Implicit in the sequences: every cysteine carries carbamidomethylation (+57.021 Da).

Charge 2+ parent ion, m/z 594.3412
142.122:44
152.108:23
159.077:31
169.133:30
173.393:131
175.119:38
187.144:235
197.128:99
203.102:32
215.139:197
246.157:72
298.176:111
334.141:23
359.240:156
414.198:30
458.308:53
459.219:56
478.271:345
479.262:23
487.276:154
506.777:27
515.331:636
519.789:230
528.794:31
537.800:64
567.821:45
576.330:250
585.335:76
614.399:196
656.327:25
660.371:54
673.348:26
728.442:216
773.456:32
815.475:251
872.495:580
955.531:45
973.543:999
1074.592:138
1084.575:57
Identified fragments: 159.077 = TG internal, 175.119 = y1, 187.144 = a2, 197.128 = b2-18, 203.102 = TT internal, 215.139 = b2, 246.157 = y2, 298.176 = b3-18, 359.240 = y3, 458.308 = y4, 478.271 = y10-18^2+, 487.276 = y10^2+, 515.331 = y5, 528.794 = y11-18^2+, 537.800 = y11^2+, 585.335 = precursor-18^2+, 614.399 = y6, 656.327 = b7-17, 673.348 = b7, 728.442 = y7, 815.475 = y8, 872.495 = y9, 955.531 = y10-18, 973.543 = y10, 1074.592 = y11
Peptide: LTTGSNVGVLAR - 0.99
Modified residues: none | Calculated monoisotopic mass: 1186.6670 Da | Error: +0.7 ppm | Intensity explained: 82% | Order not fixed by the main ion series: none

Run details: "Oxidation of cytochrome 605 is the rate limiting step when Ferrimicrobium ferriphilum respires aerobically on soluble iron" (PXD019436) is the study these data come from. Sample organism: Ferrimicrobium acidiphilum DSM 19497. Experimental condition: run type: fraction series; strain: DSM 19497; material: cells; fraction: basic reverse phase fraction 01. Proteolysis: trypsin. These are HCD spectra acquired on Orbitrap Fusion.